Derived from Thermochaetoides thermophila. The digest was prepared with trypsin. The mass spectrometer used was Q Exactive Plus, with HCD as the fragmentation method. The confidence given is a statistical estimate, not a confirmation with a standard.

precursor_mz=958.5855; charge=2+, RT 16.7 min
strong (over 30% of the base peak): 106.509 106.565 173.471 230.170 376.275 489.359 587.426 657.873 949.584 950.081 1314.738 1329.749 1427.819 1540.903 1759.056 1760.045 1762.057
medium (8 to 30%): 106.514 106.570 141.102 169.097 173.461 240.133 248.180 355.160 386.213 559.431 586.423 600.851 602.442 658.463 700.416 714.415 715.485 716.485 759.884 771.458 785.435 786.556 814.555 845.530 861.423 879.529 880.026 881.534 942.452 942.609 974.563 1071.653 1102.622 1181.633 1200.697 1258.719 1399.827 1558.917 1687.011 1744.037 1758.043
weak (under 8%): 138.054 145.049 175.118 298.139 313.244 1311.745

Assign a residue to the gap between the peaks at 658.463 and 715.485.
Here the gap is 57.022, a match for glycine (G) with its residue mass of 57.021.

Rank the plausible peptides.
[TMT6plex]-K[TMT6plex]AGVQEENILK[TMT6plex] (90%)

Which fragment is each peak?
intact tag 230.170
y1 376.275
precursor-NH3(2+) 950.081
b1 587.426
b8(2+) 657.873
y2 489.359
y10 1329.749
b9 1427.819
b8 1314.738
b10 1540.903
precursor-H2O(2+) 949.584
y4 716.485
b7 1200.697
y9 1258.719
b6 1071.653
y7 1102.622
y5 845.530
b9(2+) 714.415
b4 814.555
b5 942.609
b2 658.463
y6 974.563
a1 559.431
b7(2+) 600.851
a4 786.556
a9 1399.827
y3 602.442
b3 715.485
y10-H2O 1311.745

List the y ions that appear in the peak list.
y1, y2, y3, y4, y5, y6, y7, y9 and y10.